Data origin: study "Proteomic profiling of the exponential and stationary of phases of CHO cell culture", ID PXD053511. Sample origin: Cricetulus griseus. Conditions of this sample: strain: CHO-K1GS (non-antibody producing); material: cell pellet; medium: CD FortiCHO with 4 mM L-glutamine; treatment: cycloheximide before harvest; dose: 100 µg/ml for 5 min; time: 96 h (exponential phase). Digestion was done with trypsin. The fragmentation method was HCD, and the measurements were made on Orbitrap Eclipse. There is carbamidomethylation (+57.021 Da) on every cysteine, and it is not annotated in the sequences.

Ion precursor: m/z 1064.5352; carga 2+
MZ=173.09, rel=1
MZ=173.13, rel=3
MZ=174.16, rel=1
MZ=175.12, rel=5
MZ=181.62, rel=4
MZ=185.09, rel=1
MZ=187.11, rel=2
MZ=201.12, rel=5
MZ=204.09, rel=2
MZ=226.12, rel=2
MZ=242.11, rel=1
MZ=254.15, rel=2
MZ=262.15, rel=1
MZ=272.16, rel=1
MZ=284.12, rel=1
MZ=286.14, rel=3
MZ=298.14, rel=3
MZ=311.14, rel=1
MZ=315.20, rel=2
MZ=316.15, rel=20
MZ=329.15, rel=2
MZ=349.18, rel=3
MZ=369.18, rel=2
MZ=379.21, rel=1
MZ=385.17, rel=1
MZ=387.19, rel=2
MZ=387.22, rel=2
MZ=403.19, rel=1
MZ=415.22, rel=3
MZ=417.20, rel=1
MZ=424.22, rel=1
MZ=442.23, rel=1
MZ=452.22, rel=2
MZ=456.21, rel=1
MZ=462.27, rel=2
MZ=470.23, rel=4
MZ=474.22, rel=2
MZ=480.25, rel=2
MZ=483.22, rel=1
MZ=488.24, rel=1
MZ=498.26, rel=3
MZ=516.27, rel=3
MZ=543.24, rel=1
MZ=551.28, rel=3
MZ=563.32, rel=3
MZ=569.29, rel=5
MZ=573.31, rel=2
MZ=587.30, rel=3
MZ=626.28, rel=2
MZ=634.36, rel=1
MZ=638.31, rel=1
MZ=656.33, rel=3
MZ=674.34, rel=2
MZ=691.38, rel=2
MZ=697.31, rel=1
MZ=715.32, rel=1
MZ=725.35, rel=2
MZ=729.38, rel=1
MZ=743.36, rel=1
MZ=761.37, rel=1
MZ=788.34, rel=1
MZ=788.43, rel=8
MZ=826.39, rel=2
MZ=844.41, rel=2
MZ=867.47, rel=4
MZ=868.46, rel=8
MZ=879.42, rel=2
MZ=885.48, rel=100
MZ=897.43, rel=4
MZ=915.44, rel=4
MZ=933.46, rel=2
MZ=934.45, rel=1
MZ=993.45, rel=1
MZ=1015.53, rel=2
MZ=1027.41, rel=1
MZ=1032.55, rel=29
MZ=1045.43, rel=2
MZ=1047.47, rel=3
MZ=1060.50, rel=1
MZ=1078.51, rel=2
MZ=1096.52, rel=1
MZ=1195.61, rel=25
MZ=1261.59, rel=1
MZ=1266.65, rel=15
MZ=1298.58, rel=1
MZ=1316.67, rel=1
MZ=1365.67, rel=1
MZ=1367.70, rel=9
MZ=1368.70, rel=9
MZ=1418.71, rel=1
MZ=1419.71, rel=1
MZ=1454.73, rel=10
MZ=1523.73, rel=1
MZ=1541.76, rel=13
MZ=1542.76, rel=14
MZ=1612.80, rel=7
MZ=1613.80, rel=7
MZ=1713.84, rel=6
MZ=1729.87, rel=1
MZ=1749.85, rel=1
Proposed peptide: SLDVTASSTAYFPPGATLSSR
Confidence: 0.99
Other possibilities: none found
Theoretical neutral mass: 2127.0484 Da | Precursor mass error: +3.5 ppm | Share of listed intensity explained: 81% | Cleavages seen: 19 of 20 | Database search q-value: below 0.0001 | Measured neutral mass: 2127.056 Da | Order not fixed by the main ion series: S1-L2
Peak labels: 175.12 (y1), 262.15 (y2), 349.18 (y3), 462.27 (y4), 563.32 (y5), 634.36 (y6), 691.38 (y7), 788.43 (y8), 885.48 (y9), 1032.55 (y10), 1195.61 (y11), 1266.65 (y12), 1367.70 (y13), 1454.73 (y14), 1541.76 (y15), 1612.80 (y16), 1713.84 (y17), 201.12 (b2), 316.15 (b3), 415.22 (b4), 516.27 (b5), 587.30 (b6), 674.34 (b7), 761.37 (b8), 933.46 (b10), 1096.52 (b11), 867.47 (y9-H2O), 868.46 (y9-NH3), 1015.53 (y10-NH3), 298.14 (b3-H2O), 498.26 (b5-H2O), 569.29 (b6-H2O), 656.33 (b7-H2O), 743.36 (b8-H2O), 844.41 (b9-H2O), 915.44 (b10-H2O), 1078.51 (b11-H2O), 173.13 (a2), 387.22 (a4), 173.09 (int TA), 226.12 (int PGA), 254.15 (int VTA-H2O), 272.16 (int VTA), 311.14 (int YF), 387.19 (int DVTA), 424.22 (int PPGAT), 483.22 (int TAYF), 1368.70 (y13 iso1), 1542.76 (y15 iso1), 1613.80 (y16 iso1)